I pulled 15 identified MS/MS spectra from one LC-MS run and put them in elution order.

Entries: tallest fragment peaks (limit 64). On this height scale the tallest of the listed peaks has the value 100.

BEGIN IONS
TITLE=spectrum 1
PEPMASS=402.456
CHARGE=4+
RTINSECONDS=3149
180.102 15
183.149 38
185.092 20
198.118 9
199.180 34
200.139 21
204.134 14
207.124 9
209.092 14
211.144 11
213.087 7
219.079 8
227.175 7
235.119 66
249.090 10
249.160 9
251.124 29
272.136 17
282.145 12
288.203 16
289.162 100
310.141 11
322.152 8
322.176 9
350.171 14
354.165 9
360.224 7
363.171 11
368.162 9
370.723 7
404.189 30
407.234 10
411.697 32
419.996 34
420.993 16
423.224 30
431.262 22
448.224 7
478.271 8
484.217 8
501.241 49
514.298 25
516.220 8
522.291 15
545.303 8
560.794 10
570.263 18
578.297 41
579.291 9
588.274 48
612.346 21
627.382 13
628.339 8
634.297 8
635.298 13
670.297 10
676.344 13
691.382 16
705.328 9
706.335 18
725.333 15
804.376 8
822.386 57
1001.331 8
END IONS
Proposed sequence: M(+15.99)EPIVAKPHSPDNR (near certain, 99%)
Modifications: oxidation on M1
Monoisotopic mass: 1605.7933 Da
Bonds covered: 7 of 13
Measured neutral mass: 1605.795 Da
Identified fragments: [(213.087, "b2-64"), (249.090, "a2"), (251.124, "y4^2"), (272.136, "y2-17"), (289.162, "y2"), (310.141, "b3-64"), (322.152, "internal PHS"), (354.165, "y6-18^2"), (363.171, "y6^2"), (404.189, "y3"), (411.697, "y7^2"), (423.224, "b4-64"), (484.217, "y4-17"), (501.241, "y4"), (522.291, "b5-64"), (560.794, "y10^2"), (570.263, "y5-18"), (588.274, "y5"), (725.333, "y6"), (804.376, "y7-18"), (822.386, "y7")]

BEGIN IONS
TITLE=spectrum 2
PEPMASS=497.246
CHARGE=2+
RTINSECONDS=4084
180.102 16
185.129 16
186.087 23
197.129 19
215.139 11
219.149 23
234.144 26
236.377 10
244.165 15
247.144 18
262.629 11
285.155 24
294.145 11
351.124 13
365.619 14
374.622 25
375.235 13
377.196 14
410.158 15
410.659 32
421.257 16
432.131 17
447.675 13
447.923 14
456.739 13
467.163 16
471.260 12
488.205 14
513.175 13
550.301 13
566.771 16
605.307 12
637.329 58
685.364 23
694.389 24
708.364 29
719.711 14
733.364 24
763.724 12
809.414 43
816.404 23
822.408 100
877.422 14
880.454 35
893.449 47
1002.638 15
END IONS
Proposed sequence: IM(+15.99)QLDAMR (very likely, 90%)
Modifications: oxidation on M2
Monoisotopic mass: 992.4783 Da
Bonds covered: 3 of 7
Measured neutral mass: 992.477 Da
Identified fragments: [(197.129, "b2-64"), (377.196, "y3"), (605.307, "y5"), (733.364, "y6"), (816.404, "y7-64")]
Further peaks fit a co-eluting peptide: VANASEVFR (2+), giving b3 285.155, y3 421.257, y4 550.301, y5 637.329, y6 708.364, y7 822.408, y8 893.449

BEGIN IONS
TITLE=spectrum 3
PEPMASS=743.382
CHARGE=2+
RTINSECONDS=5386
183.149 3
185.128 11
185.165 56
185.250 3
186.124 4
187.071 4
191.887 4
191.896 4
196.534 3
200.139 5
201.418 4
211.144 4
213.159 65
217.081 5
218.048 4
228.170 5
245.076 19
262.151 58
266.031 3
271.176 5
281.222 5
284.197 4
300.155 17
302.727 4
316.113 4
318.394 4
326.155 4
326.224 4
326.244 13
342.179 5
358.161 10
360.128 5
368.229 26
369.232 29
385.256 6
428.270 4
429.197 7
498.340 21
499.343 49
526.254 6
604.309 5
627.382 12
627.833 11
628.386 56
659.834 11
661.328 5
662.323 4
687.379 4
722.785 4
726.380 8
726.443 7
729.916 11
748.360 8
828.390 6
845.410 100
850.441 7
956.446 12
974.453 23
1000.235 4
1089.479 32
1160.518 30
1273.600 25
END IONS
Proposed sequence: LVLADEPSGNLDSR (near certain, 99%)
Modifications: none
Monoisotopic mass: 1484.7471 Da
Bonds covered: 9 of 13
Measured neutral mass: 1484.749 Da
Identified fragments: [(185.128, "internal LA"), (185.165, "a2"), (187.071, "internal AD"), (213.159, "b2"), (217.081, "internal DE-28"), (245.076, "internal DE"), (262.151, "y2"), (284.197, "internal VLA"), (300.155, "internal LAD"), (316.113, "internal ADE"), (326.244, "b3"), (429.197, "internal LADE"), (604.309, "y5"), (661.328, "y6"), (748.360, "y7"), (828.390, "y8-17"), (845.410, "y8"), (956.446, "y9-18"), (974.453, "y9"), (1089.479, "y10"), (1160.518, "y11"), (1273.600, "y12")]

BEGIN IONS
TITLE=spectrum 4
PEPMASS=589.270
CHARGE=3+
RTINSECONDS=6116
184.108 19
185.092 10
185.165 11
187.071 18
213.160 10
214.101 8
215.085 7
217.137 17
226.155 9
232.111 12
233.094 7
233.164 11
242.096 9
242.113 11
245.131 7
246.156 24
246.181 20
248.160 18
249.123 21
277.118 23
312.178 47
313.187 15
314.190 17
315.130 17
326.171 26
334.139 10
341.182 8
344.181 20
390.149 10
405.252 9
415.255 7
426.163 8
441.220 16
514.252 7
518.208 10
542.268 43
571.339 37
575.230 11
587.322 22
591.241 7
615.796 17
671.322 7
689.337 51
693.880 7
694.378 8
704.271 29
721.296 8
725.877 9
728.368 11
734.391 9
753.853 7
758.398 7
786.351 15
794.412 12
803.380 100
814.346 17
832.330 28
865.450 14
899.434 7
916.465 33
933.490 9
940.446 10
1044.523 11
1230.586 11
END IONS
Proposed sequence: QMFEGEQINFTEHR (near certain, 99%)
Modifications: none
Monoisotopic mass: 1764.7890 Da
Bonds covered: 9 of 13
Measured neutral mass: 1764.788 Da
Identified fragments: [(187.071, "internal EG"), (232.111, "a2"), (242.096, "b2-18"), (249.123, "internal FT"), (277.118, "internal FE"), (312.178, "y2"), (315.130, "internal GEQ"), (334.139, "internal FEG"), (390.149, "b3-17"), (441.220, "y3"), (514.252, "y8-17^2"), (518.208, "b4-18"), (542.268, "y4"), (575.230, "b5-18"), (615.796, "y10^2"), (671.322, "y5-18"), (689.337, "y5"), (704.271, "b6-18"), (753.853, "y12^2"), (786.351, "y6-17"), (803.380, "y6"), (832.330, "b7-18"), (899.434, "y7-17"), (916.465, "y7"), (1044.523, "y8"), (1230.586, "y10")]

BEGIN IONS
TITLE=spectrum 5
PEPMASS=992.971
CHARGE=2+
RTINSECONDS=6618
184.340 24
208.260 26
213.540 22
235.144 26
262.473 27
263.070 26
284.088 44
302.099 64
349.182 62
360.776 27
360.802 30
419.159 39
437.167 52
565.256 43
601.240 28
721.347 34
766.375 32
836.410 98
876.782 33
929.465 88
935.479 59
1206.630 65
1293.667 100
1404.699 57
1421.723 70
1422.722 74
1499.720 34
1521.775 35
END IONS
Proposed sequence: EGDYVQSGTLVATVTDSSR (very likely, 90%)
Modifications: none
Monoisotopic mass: 1983.9385 Da
Bonds covered: 8 of 18
Measured neutral mass: 1983.927 Da
Identified fragments: [(284.088, "b3-18"), (302.099, "b3"), (349.182, "y3"), (565.256, "y5"), (836.410, "y8"), (935.479, "y9"), (1206.630, "y12"), (1293.667, "y13"), (1404.699, "y14-17"), (1421.723, "y14"), (1422.722, "y14 M+1")]

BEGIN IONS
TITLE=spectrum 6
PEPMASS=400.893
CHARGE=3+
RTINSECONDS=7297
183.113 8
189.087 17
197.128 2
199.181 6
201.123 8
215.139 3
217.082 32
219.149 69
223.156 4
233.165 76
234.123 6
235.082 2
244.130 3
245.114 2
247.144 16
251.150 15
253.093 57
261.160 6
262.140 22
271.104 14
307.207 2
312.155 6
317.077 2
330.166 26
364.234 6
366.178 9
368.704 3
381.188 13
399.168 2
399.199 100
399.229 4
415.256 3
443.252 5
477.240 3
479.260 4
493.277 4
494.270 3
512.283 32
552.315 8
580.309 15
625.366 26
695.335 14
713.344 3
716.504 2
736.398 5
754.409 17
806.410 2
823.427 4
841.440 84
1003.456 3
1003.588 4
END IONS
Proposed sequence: VFISELIHDK (near certain, 99%)
Modifications: none
Monoisotopic mass: 1199.6550 Da
Bonds covered: 7 of 9
Measured neutral mass: 1199.657 Da
Identified fragments: [(183.113, "internal IS-18"), (189.087, "internal SE-28"), (201.123, "internal IS"), (217.082, "internal SE"), (219.149, "a2"), (223.156, "internal IH-28"), (233.165, "internal FI-28"), (244.130, "y2-18"), (245.114, "y2-17"), (247.144, "b2"), (251.150, "internal IH"), (253.093, "internal HD"), (261.160, "internal FI"), (262.140, "y2"), (312.155, "internal ISE-18"), (330.166, "internal ISE"), (364.234, "internal LIH"), (366.178, "internal IHD"), (368.704, "y6-18^2"), (381.188, "y3-18"), (399.199, "y3"), (443.252, "internal ISEL"), (479.260, "internal LIHD"), (493.277, "internal ELIH"), (494.270, "y4-18"), (512.283, "y4"), (625.366, "y5"), (736.398, "y6-18"), (754.409, "y6"), (823.427, "y7-18"), (841.440, "y7")]

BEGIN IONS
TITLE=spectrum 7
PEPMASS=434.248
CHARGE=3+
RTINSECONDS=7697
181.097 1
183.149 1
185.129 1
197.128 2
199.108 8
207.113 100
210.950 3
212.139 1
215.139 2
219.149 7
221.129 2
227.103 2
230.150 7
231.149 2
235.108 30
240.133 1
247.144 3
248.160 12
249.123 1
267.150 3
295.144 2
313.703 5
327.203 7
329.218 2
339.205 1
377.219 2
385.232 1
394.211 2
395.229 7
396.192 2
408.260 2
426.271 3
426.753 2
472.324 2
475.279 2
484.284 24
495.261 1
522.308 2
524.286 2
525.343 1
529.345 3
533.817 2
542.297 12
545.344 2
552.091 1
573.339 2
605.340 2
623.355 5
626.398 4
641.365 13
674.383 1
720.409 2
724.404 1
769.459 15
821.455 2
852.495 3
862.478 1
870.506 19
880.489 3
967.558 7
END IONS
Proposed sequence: SFVPTKVFFTK (near certain, 99%)
Modifications: none
Monoisotopic mass: 1299.7227 Da
Bonds covered: 8 of 10
Measured neutral mass: 1299.722 Da
Identified fragments: [(181.097, "internal PT-18"), (197.128, "internal VP"), (199.108, "internal PT"), (207.113, "a2"), (219.149, "internal FV-28"), (221.129, "internal FT-28"), (230.150, "y2-18"), (235.108, "b2"), (247.144, "internal FV"), (248.160, "y2"), (249.123, "internal FT"), (267.150, "internal FF-28"), (295.144, "internal FF"), (327.203, "internal PTK"), (329.218, "internal TKV"), (377.219, "y3-18"), (385.232, "y6^2"), (394.211, "internal VFF"), (395.229, "y3"), (396.192, "internal FFT"), (426.271, "internal VPTK"), (426.753, "y7-18^2"), (475.279, "y8-18^2"), (484.284, "y8^2"), (495.261, "internal VFFT"), (522.308, "internal KVFF"), (524.286, "y4-18"), (533.817, "y9^2"), (542.297, "y4"), (573.339, "internal PTKVF"), (623.355, "y5-18"), (641.365, "y5"), (720.409, "internal PTKVFF"), (769.459, "y6"), (852.495, "y7-18"), (870.506, "y7"), (967.558, "y8")]

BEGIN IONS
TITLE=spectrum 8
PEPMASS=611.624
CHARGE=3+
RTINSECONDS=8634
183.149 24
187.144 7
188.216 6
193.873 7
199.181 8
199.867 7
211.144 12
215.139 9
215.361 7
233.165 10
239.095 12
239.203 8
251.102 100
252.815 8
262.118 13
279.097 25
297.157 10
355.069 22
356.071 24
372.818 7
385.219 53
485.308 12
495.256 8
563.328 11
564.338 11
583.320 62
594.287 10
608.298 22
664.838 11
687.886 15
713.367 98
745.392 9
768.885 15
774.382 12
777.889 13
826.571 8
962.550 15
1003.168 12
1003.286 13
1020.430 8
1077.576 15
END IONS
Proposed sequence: DYEPLFNYFSPERR (very likely, 90%)
Modifications: none
Monoisotopic mass: 1831.8529 Da
Bonds covered: 4 of 13
Measured neutral mass: 1831.850 Da
Identified fragments: [(251.102, "a2"), (279.097, "b2"), (608.298, "y9^2"), (664.838, "y10^2"), (713.367, "y11^2"), (768.885, "y12-18^2"), (774.382, "y6-17"), (777.889, "y12^2")]

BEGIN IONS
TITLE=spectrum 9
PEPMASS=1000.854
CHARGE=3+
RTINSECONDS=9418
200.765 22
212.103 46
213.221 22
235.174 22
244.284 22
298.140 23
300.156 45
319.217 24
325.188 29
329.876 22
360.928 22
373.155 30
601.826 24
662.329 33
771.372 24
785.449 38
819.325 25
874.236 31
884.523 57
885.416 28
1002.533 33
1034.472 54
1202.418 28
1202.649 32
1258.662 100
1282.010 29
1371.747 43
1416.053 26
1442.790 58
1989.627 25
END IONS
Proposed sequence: RM(+15.99)GITSPM(+15.99)QPNLSIALGTSEVSPLELAR (very likely, 90%)
Modifications: oxidation on M2 and oxidation on M8
Monoisotopic mass: 2999.5420 Da
Bonds covered: 7 of 27
Measured neutral mass: 2999.540 Da
Identified fragments: [(212.103, "internal PN"), (325.188, "internal PNL"), (373.155, "internal PM(+15.99)Q"), (662.329, "b6"), (771.372, "b14-17^2"), (785.449, "y7"), (884.523, "y8"), (1034.472, "b9"), (1258.662, "y12"), (1371.747, "y13"), (1442.790, "y14")]

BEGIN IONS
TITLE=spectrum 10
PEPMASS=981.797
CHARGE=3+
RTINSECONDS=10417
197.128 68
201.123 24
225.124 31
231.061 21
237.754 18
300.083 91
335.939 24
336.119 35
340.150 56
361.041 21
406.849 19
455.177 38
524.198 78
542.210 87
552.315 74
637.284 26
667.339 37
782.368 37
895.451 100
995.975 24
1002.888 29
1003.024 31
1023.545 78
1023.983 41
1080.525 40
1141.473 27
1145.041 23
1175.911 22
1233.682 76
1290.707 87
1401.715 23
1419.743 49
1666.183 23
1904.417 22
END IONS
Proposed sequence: (-17.03)-QIDDSLELGDYYEEGPIKLDDYLTR (near certain, 99%)
Modifications: cyclisation to pyroglutamate on the N-terminus
Monoisotopic mass: 2942.3709 Da
Bonds covered: 15 of 24
Measured neutral mass: 2942.369 Da
Identified fragments: [(197.128, "a2"), (201.123, "internal SL"), (225.124, "b2"), (231.061, "internal DD"), (336.119, "internal GDY"), (340.150, "b3"), (455.177, "b4"), (524.198, "b5-18"), (542.210, "b5"), (552.315, "y4"), (637.284, "b6-18"), (667.339, "y5"), (782.368, "y6"), (895.451, "y7"), (1023.545, "y8"), (1023.983, "y17^2"), (1080.525, "y18^2"), (1145.041, "y19^2"), (1233.682, "y10"), (1290.707, "y11"), (1419.743, "y12")]

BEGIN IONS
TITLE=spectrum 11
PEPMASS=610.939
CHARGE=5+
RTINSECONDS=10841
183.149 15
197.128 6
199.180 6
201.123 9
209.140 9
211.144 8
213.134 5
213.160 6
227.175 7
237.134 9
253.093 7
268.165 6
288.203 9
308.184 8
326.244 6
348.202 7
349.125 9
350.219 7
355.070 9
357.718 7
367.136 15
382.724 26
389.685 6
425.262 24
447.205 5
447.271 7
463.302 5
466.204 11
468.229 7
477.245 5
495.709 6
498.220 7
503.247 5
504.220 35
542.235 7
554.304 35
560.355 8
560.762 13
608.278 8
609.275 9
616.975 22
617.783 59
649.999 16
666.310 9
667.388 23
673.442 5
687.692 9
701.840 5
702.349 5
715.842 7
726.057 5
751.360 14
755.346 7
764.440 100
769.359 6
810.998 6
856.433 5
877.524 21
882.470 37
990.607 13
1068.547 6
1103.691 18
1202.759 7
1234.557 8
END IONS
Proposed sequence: NDHVAAFHDINPVAPIHVLIIPLEHIR (near certain, 99%)
Modifications: none
Monoisotopic mass: 3049.6614 Da
Bonds covered: 20 of 26
Measured neutral mass: 3049.659 Da
Identified fragments: [(183.149, "internal PI-28"), (197.128, "internal PV"), (199.180, "internal LI-28"), (209.140, "internal HV-28"), (211.144, "internal PI"), (213.134, "y3^2"), (213.160, "internal VL"), (227.175, "internal LI"), (237.134, "internal HV"), (253.093, "internal DH"), (268.165, "internal PVA"), (288.203, "y2"), (326.244, "internal VLI"), (348.202, "internal PIH"), (349.125, "b3-18"), (350.219, "internal IHV"), (367.136, "b3"), (382.724, "y6^2"), (425.262, "y3"), (447.271, "internal PIHV"), (463.302, "internal IHVL"), (466.204, "b4"), (477.245, "internal PLEH"), (495.709, "b9-17^2"), (504.220, "b9^2"), (554.304, "y4"), (560.355, "internal PIHVL"), (560.762, "b10^2"), (608.278, "b6"), (609.275, "b11-17^2"), (616.975, "b17^3"), (617.783, "b11^2"), (649.999, "b18^3"), (666.310, "b12^2"), (667.388, "y5"), (673.442, "internal PIHVLI"), (687.692, "b19^3"), (715.842, "b13^2"), (751.360, "b14^2"), (755.346, "b7"), (764.440, "y6"), (810.998, "y14^2"), (856.433, "b16^2"), (877.524, "y7"), (990.607, "y8"), (1103.691, "y9"), (1202.759, "y10"), (1234.557, "b11")]

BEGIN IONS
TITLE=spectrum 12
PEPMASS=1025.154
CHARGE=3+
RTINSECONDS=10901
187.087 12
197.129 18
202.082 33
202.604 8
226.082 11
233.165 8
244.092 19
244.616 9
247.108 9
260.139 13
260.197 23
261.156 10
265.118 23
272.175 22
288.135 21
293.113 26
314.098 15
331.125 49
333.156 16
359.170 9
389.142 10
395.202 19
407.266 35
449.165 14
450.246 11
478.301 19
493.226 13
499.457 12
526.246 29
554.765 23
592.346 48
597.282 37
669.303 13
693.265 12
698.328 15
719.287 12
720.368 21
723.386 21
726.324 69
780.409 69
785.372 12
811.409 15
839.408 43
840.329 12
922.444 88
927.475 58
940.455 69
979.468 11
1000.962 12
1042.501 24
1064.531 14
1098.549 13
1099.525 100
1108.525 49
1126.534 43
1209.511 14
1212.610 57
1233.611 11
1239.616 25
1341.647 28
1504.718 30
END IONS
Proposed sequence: GLSHMAELTWISNEYELGDFGMGGAFIK (near certain, 99%)
Modifications: none
Monoisotopic mass: 3072.4361 Da
Bonds covered: 20 of 27
Measured neutral mass: 3072.440 Da
Identified fragments: [(202.082, "internal SN"), (226.082, "internal NE-18"), (244.092, "internal NE"), (260.139, "internal TW-28"), (260.197, "y2"), (265.118, "internal EY-28"), (288.135, "internal TW"), (293.113, "internal EY"), (331.125, "internal SNE"), (333.156, "internal GGAF"), (395.202, "b4"), (407.266, "y3"), (478.301, "y4"), (526.246, "b5"), (554.765, "b10-18^2"), (592.346, "y6"), (597.282, "b6"), (698.328, "a7"), (723.386, "y7"), (726.324, "b7"), (780.409, "y8"), (785.372, "b14^2"), (811.409, "a8"), (839.408, "b8"), (922.444, "b9-18"), (927.475, "y9"), (940.455, "b9"), (1042.501, "y10"), (1099.525, "y11"), (1108.525, "b10-18"), (1126.534, "b10"), (1212.610, "y12"), (1239.616, "b11"), (1341.647, "y13"), (1504.718, "y14")]

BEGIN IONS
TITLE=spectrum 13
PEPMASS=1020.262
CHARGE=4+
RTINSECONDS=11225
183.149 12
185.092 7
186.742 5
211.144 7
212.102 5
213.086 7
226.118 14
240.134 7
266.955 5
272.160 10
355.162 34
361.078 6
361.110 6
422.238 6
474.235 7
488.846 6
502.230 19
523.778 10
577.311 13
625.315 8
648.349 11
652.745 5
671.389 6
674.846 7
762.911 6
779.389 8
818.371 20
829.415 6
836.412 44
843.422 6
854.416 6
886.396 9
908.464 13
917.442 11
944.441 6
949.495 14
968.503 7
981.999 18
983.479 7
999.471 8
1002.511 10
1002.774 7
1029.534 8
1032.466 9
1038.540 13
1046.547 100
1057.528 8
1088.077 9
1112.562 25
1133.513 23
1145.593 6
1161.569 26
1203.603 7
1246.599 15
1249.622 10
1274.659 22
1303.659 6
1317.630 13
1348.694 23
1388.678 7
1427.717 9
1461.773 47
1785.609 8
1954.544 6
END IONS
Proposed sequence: YLDIDHEIIHVIPQEFIVDDQDGVLDPIGMAGTIMR (near certain, 99%)
Modifications: none
Monoisotopic mass: 4077.0227 Da
Bonds covered: 19 of 35
Measured neutral mass: 4077.019 Da
Identified fragments: [(183.149, "internal IP-28"), (185.092, "internal DP-28"), (211.144, "internal IP"), (213.086, "internal DP"), (226.118, "internal PQ"), (272.160, "internal GTI"), (355.162, "internal PQE"), (502.230, "internal PQEF"), (523.778, "y10^2"), (577.311, "y5"), (625.315, "b10^2"), (648.349, "y6"), (674.846, "b11^2"), (779.389, "y7"), (836.412, "y8"), (886.396, "b7"), (908.464, "b15^2"), (949.495, "y9"), (981.999, "b16^2"), (999.471, "b8"), (1038.540, "b17^2"), (1046.547, "y10"), (1088.077, "b18^2"), (1112.562, "b9"), (1145.593, "b19^2"), (1161.569, "y11"), (1249.622, "b10"), (1274.659, "y12"), (1348.694, "b11"), (1461.773, "b12")]

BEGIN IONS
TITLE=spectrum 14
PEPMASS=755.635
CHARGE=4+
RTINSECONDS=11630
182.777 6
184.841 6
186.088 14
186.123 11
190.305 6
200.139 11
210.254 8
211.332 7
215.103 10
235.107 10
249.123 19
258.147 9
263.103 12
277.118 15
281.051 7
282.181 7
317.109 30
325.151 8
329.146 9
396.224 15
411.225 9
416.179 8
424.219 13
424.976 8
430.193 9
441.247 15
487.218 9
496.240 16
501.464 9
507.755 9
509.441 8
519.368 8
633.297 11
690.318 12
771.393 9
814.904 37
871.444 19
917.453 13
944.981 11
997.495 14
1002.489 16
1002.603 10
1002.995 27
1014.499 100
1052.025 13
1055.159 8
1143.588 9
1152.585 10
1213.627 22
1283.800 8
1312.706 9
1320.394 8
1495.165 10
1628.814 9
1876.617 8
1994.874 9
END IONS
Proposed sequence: GVANVFESLVDFISNDVAKPNIGHGYEK (very likely, 90%)
Modifications: none
Monoisotopic mass: 3018.5087 Da
Bonds covered: 13 of 27
Measured neutral mass: 3018.511 Da
Identified fragments: [(186.088, "internal AN"), (200.139, "a3"), (215.103, "internal VD"), (235.107, "internal DF-28"), (249.123, "internal FE-28"), (258.147, "y2-18"), (263.103, "internal DF"), (277.118, "internal FE"), (317.109, "internal SND"), (325.151, "b4-17"), (329.146, "internal NDV"), (416.179, "internal SNDV"), (424.219, "b5-17"), (430.193, "internal ISND"), (441.247, "b5"), (496.240, "y4"), (507.755, "y9^2"), (633.297, "y5"), (690.318, "y6"), (771.393, "y14^2"), (814.904, "y15^2"), (871.444, "y16^2"), (917.453, "y8"), (944.981, "y17^2"), (1002.489, "y18^2"), (1002.995, "y18^2 M+1"), (1014.499, "y9"), (1052.025, "b20^2"), (1143.588, "y21-17^2"), (1213.627, "y11"), (1312.706, "y12"), (1628.814, "y15")]

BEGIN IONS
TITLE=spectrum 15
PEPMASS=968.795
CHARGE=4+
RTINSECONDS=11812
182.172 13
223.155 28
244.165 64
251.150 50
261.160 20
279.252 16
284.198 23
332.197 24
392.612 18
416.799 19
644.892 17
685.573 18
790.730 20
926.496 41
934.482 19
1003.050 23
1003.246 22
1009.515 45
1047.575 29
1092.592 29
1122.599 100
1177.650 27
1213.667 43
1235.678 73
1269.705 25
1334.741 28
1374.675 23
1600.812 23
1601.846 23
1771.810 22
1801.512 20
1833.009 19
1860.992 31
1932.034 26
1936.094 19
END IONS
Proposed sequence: KSPMFTIFGLLVLAFLLINTYRVYDSYVLHLPK (very likely, 90%)
Modifications: none
Monoisotopic mass: 3871.1514 Da
Bonds covered: 8 of 32
Measured neutral mass: 3871.151 Da
Identified fragments: [(244.165, "y2"), (284.198, "internal GLL"), (332.197, "internal LAF"), (934.482, "y15^2"), (1009.515, "b9"), (1047.575, "y17^2"), (1122.599, "b10"), (1177.650, "y19^2"), (1235.678, "b11"), (1269.705, "y21^2"), (1334.741, "b12")]

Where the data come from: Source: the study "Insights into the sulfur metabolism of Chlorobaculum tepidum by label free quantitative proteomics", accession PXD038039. Sample from Chlorobaculum tepidum TLS. Conditions of this sample: material: whole cell lysate; time: 40 hours post incubation. Protease used: trypsin. The peptide ions were fragmented by HCD.